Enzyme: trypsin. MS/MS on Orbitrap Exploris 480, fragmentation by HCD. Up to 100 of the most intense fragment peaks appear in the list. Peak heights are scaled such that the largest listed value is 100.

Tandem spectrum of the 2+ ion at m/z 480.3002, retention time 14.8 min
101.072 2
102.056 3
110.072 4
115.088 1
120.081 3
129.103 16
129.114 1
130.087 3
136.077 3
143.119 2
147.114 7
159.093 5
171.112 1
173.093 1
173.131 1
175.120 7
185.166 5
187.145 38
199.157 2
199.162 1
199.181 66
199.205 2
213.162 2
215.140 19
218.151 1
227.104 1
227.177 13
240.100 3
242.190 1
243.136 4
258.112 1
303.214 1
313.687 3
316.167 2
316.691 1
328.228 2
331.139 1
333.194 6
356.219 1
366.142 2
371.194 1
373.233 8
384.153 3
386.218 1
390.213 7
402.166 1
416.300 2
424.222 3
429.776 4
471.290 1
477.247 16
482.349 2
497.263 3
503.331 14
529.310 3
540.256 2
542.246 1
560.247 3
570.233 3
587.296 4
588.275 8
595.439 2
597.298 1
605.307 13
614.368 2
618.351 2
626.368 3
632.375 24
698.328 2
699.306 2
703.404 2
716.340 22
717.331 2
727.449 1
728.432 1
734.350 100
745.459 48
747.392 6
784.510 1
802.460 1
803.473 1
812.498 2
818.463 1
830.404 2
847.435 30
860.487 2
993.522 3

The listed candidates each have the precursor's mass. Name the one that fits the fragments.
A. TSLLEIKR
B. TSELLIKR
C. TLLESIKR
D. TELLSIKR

Option C. Per candidate, the matched b and y ions number 4 for A, 4 for B, 11 for C and 5 for D.

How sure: very strong, 99%
Assigned peaks: 745.459 [y6] | 187.145 [a2] | 632.375 [y5] | 215.140 [b2] | 503.331 [y4] | 373.233 [y6^2+] | 175.120 [y1] | 429.776 [y7^2+] | 102.056 [E immonium] | 416.300 [y3] | 614.368 [y5-18] | 328.228 [b3] | 471.290 [prec-18^2+] | 316.691 [y5^2+] | 303.214 [y2] | 727.449 [y6-18] | 728.432 [y6-17] | 129.114 [R immonium]
Probably co-isolated: LIEQSGWK (2+, m/z 480.76): 147.114 [y1] | 227.177 [b2] | 333.194 [y2] | 356.219 [b3] | 390.213 [y3] | 477.247 [y4] | 605.307 [y5] | 734.350 [y6] | 847.435 [y7]